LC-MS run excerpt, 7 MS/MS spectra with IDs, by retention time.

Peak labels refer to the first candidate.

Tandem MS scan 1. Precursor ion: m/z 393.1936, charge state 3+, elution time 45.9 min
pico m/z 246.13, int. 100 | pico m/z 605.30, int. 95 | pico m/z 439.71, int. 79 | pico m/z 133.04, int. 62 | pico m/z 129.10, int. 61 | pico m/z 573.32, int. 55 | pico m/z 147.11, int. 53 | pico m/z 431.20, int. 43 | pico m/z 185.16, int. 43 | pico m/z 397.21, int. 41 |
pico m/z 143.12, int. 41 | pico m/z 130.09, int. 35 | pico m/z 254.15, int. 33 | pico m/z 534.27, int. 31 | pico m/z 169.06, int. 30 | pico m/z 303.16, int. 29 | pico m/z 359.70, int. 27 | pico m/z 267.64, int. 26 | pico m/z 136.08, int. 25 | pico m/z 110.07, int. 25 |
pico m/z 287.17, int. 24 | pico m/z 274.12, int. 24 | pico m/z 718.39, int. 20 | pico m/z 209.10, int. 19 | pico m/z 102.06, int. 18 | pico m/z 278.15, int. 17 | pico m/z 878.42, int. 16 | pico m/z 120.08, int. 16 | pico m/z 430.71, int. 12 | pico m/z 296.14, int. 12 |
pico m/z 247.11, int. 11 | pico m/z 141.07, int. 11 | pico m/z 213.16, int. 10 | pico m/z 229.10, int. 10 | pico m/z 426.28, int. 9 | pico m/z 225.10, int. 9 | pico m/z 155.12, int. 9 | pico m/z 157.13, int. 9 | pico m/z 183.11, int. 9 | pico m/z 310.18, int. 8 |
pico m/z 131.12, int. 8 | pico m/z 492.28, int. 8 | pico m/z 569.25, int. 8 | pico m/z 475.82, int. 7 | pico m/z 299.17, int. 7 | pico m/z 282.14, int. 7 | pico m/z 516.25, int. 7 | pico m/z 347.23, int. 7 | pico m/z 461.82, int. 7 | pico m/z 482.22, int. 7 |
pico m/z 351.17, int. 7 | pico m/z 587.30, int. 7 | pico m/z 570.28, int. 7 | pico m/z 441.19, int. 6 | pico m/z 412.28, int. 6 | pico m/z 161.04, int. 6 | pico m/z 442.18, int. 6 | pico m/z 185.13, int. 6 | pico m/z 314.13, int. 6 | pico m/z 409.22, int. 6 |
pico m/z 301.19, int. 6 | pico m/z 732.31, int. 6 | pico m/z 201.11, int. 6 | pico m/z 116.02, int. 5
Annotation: y1 (147.11), y2 (310.18), y3 (397.21), y4 (534.27), y4(2+) (267.64), y5 (605.30), y5(2+) (303.16), y6 (718.39), y6(2+) (359.70), y7 (878.42), y7(2+) (439.71), y1-18 (129.10), y1-17 (130.09), y4-18 (516.25), y5-18 (587.30), y7-18(2+) (430.71), y7-17(2+) (431.20), b2-18 (169.06), b3-18 (282.14), b4-18 (442.18), a1 (102.06), internal-IA-28 (157.13), internal-IA (185.13), internal-AH (209.10), internal-HS (225.10), internal-IC[+57.0215]-28 (246.13), internal-IC[+57.0215] (274.12), internal-AHS (296.14), internal-C[+57.0215]IAH (482.22), Imm-H (110.07), Imm-C(cam) (133.04), Imm-Y (136.08)
ID: EGIC[+57.0215]IAHSYK - 99%
Modifications: carbamidomethylation on C4; Matched intensity: 70%; Taxon: Homo sapiens; Precursor neutral mass: 1176.559 Da

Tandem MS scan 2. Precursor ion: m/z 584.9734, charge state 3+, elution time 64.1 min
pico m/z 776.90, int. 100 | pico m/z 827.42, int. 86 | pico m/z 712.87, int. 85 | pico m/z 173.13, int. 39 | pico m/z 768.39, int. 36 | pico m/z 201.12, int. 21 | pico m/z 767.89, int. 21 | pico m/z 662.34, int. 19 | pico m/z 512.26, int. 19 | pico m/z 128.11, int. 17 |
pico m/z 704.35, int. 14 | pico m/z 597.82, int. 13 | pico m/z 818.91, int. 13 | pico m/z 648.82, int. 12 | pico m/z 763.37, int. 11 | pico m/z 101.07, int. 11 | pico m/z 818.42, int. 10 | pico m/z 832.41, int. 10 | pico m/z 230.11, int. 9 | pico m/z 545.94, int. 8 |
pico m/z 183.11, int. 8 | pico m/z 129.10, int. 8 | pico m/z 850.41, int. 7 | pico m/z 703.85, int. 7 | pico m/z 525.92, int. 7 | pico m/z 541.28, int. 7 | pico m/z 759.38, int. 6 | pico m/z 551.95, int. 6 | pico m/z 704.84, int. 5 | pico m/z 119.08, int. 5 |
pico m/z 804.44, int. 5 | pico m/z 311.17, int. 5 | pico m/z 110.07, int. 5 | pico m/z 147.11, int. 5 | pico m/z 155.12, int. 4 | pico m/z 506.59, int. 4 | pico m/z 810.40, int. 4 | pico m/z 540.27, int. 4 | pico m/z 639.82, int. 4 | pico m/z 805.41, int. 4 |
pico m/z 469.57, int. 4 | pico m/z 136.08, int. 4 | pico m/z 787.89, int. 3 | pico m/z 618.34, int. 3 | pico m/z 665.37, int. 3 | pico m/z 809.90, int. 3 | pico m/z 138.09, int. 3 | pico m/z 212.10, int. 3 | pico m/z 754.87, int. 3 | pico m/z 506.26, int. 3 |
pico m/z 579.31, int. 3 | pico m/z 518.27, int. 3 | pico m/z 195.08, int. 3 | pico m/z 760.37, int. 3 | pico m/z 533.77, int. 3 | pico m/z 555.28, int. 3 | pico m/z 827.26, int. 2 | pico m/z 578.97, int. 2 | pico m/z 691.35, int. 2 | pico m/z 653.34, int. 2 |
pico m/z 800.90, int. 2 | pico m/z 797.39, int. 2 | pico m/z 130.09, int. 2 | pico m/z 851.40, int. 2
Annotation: y1 (147.11), y2(2+) (138.09), y5 (665.37), y8(2+) (541.28), y9(2+) (597.82), y10(2+) (662.34), y11(2+) (712.87), y12(2+) (776.90), y12(3+) (518.27), y13(2+) (827.42), y13(3+) (551.95), b2 (201.12), y1-18 (129.10), y1-17 (130.09), y10-18(2+) (653.34), y11-17(2+) (704.35), y12-18(2+) (767.89), y12-17(2+) (768.39), y13-18(2+) (818.42), y13-17(2+) (818.91), b2-18 (183.11), b3-18 (311.17), a2 (173.13), prec-18(3+) (578.97), internal-TQ-18 (212.10), internal-TQ (230.11), Imm-Q (101.07), prec-18(3+) isotope (579.31)
ID: VTQTELMRESFRQK - 99%
Modifications: none; Matched intensity: 73%; Taxon: Homo sapiens; Precursor neutral mass: 1751.898 Da

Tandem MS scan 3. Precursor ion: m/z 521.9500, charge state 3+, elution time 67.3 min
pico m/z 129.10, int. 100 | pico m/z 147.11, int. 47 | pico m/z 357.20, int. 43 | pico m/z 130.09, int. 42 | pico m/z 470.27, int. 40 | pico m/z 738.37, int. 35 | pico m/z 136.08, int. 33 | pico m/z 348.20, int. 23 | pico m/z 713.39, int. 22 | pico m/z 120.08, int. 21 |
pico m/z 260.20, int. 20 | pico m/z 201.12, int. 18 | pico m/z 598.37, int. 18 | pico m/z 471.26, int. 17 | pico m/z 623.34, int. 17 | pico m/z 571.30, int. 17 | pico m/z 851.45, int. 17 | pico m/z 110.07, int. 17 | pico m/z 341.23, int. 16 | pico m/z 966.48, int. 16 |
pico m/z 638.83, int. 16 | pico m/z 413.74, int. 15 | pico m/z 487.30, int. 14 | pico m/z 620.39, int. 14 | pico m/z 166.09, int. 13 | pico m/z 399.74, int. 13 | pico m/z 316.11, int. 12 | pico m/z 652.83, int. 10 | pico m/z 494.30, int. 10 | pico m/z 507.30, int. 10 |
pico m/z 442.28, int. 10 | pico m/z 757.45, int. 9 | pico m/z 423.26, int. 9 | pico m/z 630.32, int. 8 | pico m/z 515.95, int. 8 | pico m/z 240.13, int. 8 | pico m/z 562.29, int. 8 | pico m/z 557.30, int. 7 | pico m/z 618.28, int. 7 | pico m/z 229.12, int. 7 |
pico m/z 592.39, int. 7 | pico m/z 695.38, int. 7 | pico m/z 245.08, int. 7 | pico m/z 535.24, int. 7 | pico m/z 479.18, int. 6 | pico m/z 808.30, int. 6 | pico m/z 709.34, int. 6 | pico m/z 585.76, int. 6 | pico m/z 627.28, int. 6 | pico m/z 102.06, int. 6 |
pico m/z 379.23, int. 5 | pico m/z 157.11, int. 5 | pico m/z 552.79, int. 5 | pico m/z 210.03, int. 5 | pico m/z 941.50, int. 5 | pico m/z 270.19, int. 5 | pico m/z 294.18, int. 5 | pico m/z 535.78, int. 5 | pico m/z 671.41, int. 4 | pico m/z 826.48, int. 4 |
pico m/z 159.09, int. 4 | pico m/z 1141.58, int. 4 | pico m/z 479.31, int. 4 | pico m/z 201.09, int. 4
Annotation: y1 (147.11), y2 (260.20), y3 (423.26), y4 (494.30), y5 (623.34), y6 (738.37), y7 (851.45), y8 (966.48), b2 (270.19), b3 (341.23), b4 (470.27), b5 (598.37), b6 (713.39), b6(2+) (357.20), b7 (826.48), b7(2+) (413.74), b8 (941.50), b8(2+) (471.26), b9(2+) (535.78), b10 (1141.58), b10(2+) (571.30), b11(2+) (652.83), y1-18 (129.10), y1-17 (130.09), y11-18(2+) (638.83), b6-18 (695.38), b6-18(2+) (348.20), b10-18(2+) (562.29), a4 (442.28), prec-18(3+) (515.95), internal-AE (201.09), internal-DL-28 (201.12), internal-DL (229.12), internal-DE (245.08), internal-DEA (316.11), internal-DEAY (479.18), Imm-E (102.06), Imm-Y (136.08)
ID: RLAEKDLDEAYLK - 99%
Modifications: none; Matched intensity: 76%; Taxon: Homo sapiens; Precursor neutral mass: 1562.828 Da

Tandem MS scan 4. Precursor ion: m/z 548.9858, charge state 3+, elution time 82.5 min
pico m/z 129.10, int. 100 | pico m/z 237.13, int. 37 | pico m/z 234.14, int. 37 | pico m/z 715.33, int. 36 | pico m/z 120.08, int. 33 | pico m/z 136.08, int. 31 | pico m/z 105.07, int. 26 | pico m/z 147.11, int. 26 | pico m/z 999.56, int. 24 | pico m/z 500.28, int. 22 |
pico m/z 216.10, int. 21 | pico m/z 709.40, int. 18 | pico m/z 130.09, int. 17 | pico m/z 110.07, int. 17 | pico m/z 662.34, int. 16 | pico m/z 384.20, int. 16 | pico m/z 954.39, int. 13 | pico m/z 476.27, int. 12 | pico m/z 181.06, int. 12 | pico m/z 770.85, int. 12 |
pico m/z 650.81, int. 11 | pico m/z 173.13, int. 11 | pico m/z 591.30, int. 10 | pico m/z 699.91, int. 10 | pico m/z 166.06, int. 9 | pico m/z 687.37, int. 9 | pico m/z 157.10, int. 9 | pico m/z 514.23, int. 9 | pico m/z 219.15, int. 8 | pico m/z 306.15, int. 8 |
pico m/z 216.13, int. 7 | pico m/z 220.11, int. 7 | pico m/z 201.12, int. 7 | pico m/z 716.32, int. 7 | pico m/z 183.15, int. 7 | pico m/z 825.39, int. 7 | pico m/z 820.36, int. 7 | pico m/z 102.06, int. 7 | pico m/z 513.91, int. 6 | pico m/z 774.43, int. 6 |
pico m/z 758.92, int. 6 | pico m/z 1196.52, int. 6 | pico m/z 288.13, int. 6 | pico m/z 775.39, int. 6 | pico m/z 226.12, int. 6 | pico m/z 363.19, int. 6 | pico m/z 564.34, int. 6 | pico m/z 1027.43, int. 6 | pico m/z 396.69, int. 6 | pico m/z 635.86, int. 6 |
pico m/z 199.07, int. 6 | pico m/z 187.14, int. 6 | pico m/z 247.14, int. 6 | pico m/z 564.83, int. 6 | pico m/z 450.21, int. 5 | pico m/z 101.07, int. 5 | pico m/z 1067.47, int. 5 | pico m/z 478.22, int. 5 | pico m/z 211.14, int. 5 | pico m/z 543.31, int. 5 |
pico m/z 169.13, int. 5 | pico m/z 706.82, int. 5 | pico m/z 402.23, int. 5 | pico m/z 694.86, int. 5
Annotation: y1 (147.11), y2 (234.14), y9 (999.56), y9(2+) (500.28), y12(2+) (635.86), y13(2+) (709.40), y14(2+) (758.92), y1-18 (129.10), y1-17 (130.09), y2-18 (216.13), b2-17 (211.14), prec-17(3+) (543.31), internal-FAS-18 (288.13), internal-FAS (306.15), Imm-Q (101.07), Imm-E (102.06), Imm-F (120.08)
ID: KVFASLPQVERGVSK - 90%
Modifications: none; Matched intensity: 40%; Taxon: Homo sapiens; Precursor neutral mass: 1643.936 Da

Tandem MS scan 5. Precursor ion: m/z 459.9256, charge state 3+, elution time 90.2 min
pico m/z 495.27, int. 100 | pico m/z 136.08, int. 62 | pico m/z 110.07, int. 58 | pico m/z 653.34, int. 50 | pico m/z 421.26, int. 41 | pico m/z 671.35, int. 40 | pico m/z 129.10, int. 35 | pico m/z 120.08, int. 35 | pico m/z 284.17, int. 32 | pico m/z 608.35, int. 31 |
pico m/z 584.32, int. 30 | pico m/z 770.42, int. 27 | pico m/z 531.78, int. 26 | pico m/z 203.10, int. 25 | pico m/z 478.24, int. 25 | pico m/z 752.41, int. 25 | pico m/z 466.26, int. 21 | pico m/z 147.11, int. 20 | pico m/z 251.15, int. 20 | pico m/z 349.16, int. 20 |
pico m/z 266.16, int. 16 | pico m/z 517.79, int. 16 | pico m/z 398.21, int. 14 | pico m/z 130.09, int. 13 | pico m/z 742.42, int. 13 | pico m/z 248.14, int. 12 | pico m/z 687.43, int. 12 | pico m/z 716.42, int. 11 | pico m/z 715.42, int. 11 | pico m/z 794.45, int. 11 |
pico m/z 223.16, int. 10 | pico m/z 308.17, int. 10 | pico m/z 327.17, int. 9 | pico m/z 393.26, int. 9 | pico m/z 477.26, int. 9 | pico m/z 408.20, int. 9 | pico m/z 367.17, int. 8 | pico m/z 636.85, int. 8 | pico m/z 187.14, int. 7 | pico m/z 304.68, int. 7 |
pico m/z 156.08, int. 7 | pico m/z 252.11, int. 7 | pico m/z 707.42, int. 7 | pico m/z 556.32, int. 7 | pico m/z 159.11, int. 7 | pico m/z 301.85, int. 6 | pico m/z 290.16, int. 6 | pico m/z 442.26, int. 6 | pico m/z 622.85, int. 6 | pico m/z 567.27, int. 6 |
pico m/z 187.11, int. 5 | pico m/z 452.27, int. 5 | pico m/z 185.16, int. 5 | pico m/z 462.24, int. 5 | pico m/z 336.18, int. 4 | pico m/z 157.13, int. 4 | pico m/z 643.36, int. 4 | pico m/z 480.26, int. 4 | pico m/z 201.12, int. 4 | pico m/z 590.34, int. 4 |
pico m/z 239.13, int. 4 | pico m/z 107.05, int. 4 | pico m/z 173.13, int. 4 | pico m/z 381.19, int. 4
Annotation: y1 (147.11), y2 (284.17), y3 (398.21), y4 (495.27), y4(2+) (248.14), y5 (608.35), y5(2+) (304.68), y6 (707.42), y7 (794.45), b2 (251.15), b3 (308.17), b4 (421.26), b5 (584.32), b6 (671.35), b6(2+) (336.18), b7 (770.42), y1-18 (129.10), y1-17 (130.09), y2-18 (266.16), y3-17 (381.19), y4-18 (477.26), y4-17 (478.24), b3-18 (290.16), b6-18 (653.34), b6-18(2+) (327.17), b7-18 (752.41), a2 (223.16), a4 (393.26), a5 (556.32), a6 (643.36), a7 (742.42), internal-SV-28 (159.11), internal-SV (187.11), internal-NH (252.11), internal-PNH (349.16), internal-LPNH (462.24), Imm-H (110.07), Imm-Y (136.08)
ID: HLGIYSVLPNHK - 99%
Modifications: none; Matched intensity: 76%; Taxon: Homo sapiens; Precursor neutral mass: 1376.755 Da

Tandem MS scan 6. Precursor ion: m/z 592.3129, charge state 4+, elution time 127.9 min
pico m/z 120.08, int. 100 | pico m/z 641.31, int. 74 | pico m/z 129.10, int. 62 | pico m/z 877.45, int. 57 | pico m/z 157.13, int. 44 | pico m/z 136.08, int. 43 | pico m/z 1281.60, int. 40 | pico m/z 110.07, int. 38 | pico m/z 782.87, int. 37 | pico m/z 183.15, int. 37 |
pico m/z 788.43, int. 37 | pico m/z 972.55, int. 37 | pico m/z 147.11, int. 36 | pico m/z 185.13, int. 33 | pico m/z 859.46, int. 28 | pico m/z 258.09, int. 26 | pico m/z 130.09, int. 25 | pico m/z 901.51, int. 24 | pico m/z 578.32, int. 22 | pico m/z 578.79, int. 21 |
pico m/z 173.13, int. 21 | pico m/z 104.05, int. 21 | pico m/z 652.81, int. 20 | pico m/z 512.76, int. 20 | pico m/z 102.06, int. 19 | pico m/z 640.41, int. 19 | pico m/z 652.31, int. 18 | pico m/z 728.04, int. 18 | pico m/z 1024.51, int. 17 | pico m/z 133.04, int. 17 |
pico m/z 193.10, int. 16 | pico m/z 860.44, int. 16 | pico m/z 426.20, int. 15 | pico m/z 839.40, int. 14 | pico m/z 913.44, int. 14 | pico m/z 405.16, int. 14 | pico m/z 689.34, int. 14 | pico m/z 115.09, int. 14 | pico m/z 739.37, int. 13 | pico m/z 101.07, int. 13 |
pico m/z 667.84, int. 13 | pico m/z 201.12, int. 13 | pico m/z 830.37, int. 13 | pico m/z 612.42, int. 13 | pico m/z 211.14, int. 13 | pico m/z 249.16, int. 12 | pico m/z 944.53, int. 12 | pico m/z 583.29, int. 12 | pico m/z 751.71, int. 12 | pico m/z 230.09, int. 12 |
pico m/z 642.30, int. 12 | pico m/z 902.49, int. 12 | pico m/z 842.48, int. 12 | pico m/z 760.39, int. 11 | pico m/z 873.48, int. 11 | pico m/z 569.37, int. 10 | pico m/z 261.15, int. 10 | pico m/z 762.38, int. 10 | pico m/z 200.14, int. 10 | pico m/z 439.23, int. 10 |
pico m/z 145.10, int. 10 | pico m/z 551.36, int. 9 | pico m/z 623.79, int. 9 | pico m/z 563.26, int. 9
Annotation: y1 (147.11), y7 (877.45), y7(2+) (439.23), y8 (1024.51), y8(2+) (512.76), y10 (1281.60), y10(2+) (641.31), y19(3+) (728.04), b2 (185.13), b9 (873.48), b10 (972.55), y1-18 (129.10), y1-17 (130.09), a2 (157.13), internal-VT-28 (173.13), internal-IP-28 (183.15), internal-VT (201.12), internal-IP (211.14), internal-PC[+57.0215]-28 (230.09), internal-PC[+57.0215] (258.09), internal-PC[+57.0215]F (405.16), Imm-Q (101.07), Imm-F (120.08), Imm-C(cam) (133.04), Imm-Y (136.08)
ID: IASSSRVTAVIPC[+57.0215]FPYARQDK - 90%
Modifications: carbamidomethylation on C13; Matched intensity: 56%; Taxon: Homo sapiens; Precursor neutral mass: 2365.222 Da

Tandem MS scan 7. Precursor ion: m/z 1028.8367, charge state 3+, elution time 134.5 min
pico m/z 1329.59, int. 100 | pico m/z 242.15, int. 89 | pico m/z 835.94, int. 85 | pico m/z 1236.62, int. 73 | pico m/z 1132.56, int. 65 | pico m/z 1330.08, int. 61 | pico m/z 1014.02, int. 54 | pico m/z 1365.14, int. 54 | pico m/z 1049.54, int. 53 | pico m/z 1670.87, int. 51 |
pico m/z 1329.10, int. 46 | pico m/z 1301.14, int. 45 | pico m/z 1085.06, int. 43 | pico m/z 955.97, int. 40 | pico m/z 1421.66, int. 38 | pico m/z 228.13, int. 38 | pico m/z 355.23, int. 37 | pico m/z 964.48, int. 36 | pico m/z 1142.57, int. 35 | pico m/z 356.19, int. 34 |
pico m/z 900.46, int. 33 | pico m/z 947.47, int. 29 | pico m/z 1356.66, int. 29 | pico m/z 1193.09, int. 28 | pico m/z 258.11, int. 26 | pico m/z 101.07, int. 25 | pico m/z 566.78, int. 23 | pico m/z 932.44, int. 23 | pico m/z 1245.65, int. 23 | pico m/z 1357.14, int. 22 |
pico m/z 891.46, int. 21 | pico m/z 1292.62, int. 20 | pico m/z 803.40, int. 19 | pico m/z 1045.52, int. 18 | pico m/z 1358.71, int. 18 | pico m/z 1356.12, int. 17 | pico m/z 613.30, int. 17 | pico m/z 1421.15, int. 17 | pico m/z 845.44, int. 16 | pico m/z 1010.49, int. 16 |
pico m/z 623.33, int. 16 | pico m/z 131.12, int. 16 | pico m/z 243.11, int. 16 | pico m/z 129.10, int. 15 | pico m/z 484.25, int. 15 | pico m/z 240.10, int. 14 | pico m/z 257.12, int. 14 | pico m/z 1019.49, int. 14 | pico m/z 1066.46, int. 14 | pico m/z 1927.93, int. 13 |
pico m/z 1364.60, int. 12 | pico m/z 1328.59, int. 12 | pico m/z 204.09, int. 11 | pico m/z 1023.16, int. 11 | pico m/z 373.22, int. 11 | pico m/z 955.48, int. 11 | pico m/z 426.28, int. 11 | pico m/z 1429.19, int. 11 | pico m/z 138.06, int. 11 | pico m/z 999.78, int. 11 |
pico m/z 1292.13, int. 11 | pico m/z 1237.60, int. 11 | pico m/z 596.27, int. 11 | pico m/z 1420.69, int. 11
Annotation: y6 (803.40), y7 (932.44), y8 (1045.52), y9 (1132.56), y9(2+) (566.78), y10 (1245.65), y10(2+) (623.33), y11 (1358.71), y14 (1670.87), y14(2+) (835.94), y15(2+) (900.46), y16 (1927.93), y16(2+) (964.48), y17(2+) (1014.02), y18(2+) (1049.54), y19(2+) (1085.06), y20(2+) (1142.57), y21(2+) (1193.09), y22(2+) (1236.62), y23(2+) (1301.14), y24(2+) (1365.14), y25(2+) (1429.19), b2 (228.13), b3 (356.19), b4 (484.25), b5 (613.30), y1-18 (129.10), y15-18(2+) (891.46), y16-18(2+) (955.48), y16-17(2+) (955.97), y23-18(2+) (1292.13), y23-17(2+) (1292.62), y24-17(2+) (1356.66), y25-17(2+) (1420.69), b5-17 (596.27), prec-17(3+) (1023.16), internal-QE-18 (240.10), internal-QL (242.15), internal-NQ (243.11), internal-QQ (257.12), internal-QE (258.11), internal-QLI (355.23), Imm-Q (101.07)
ID: INQQESTDAAVQEPSQLISLEEENQRK - 99%
Modifications: none; Matched intensity: 73%; Taxon: Homo sapiens; Precursor neutral mass: 3083.488 Da

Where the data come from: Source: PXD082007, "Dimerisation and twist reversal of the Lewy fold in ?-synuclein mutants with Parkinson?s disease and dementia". The sample under study is from Homo sapiens. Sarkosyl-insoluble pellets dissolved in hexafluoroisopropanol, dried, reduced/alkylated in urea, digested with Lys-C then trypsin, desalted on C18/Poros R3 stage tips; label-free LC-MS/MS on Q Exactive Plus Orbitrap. Sample details: material: brain; extract: sarkosyl-insoluble fraction; clinical group: Parkinson's disease; method: label-free LC-MS/MS, Q Exactive Plus. Proteins were subjected to digestion with trypsin. Fragmentation: HCD.